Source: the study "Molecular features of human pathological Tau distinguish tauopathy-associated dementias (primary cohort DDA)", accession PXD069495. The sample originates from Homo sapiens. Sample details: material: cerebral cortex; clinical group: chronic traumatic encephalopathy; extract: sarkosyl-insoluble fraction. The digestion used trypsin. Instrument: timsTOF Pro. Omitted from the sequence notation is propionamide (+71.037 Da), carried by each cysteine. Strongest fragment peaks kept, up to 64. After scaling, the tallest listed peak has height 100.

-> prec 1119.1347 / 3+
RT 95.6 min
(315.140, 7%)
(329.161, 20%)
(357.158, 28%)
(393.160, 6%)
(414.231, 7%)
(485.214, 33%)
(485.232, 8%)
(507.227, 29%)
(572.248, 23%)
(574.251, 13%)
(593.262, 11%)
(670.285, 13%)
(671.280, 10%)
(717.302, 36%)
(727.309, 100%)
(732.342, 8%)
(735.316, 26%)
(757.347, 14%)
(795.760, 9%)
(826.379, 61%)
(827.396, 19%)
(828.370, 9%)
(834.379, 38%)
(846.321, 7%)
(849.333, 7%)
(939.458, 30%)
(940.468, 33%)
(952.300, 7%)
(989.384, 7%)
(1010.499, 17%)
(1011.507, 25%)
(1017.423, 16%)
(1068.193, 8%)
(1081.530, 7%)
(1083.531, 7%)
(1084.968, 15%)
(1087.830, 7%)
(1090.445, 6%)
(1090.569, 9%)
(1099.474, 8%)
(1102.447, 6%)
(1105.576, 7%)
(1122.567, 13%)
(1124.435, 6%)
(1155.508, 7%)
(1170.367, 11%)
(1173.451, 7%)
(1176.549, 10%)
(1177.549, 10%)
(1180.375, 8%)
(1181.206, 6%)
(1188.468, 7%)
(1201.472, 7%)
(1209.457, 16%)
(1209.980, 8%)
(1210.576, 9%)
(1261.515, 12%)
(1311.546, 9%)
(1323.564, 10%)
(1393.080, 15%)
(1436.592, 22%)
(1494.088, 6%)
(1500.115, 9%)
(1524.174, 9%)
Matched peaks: 507.23 -> y4, 670.29 -> y5, 727.31 -> y6, 826.38 -> y7, 939.46 -> y8, 1010.50 -> y9, 1081.53 -> y10, 1210.58 -> y11, 1090.45 -> y18²⁺, 1261.52 -> y21²⁺, 1500.12 -> y25²⁺, 357.16 -> b3, 485.21 -> b4, 572.25 -> b5, 735.32 -> b6, 834.38 -> b7, 1176.55 -> b10, 1323.56 -> b11, 717.30 -> b6-H2O, 329.16 -> a3, 940.47 -> y8 13C, 1177.55 -> b10 13C
Leading candidate: (ac)-AGWQSYVDNLM(ox)CDGCCQEAAIVGYCDAK - almost certain, 99%
Theoretical neutral mass: 3354.3760 Da; Backbone bonds with an ion: 15 of 27; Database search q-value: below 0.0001; Organism: Homo sapiens; Precursor neutral mass: 3354.382 Da; Order not fixed by the main ion series: A1-W3, D8-L10, C12-Q17, C25-K28